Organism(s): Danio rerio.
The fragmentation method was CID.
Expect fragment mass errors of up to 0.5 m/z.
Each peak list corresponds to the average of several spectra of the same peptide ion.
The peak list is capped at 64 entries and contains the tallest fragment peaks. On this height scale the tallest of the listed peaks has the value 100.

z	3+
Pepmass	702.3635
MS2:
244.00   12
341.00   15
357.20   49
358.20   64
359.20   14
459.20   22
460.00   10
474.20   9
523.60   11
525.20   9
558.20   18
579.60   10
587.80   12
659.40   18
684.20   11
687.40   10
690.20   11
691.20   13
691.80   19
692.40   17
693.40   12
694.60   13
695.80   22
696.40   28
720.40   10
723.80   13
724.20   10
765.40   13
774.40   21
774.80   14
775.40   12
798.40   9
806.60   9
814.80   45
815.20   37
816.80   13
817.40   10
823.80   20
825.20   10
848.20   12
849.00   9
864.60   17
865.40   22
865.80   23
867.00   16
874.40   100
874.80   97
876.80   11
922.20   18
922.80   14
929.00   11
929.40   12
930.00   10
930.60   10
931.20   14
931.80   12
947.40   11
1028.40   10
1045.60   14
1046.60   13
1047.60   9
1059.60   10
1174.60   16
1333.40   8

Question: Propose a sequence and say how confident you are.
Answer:
1. FTGSVDIQVVGDDLTVTNPK: 99%

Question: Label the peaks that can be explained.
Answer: y2 = 244.00, y3 = 358.20, y4 = 459.20, y5 = 558.20, y6 = 659.40, y10 = 1059.60, y18++ = 929.00, b7 = 720.40, b9 = 947.40, b14++ = 723.80, b15++ = 774.40, b16++ = 823.80, b17++ = 874.40, b18++ = 931.80, b15-H2O++ = 765.40, b16-H2O++ = 814.80, b5-H2O or b9++ = 474.20, b8 or y16-H2O++ = 848.20, precursor-H2O+++ = 696.40, y3 13C = 359.20

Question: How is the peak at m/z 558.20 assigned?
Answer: At m/z 558.20: y5, corresponding to the last 5 residues (VTNPK), charge 1+.

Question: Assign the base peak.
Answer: m/z 874.40 corresponds to b17++, i.e. the first 17 residues (FTGSVDIQVVGDDLTVT), charge 2+.

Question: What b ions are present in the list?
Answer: b7, b9, b14, b15, b16, b17 and b18.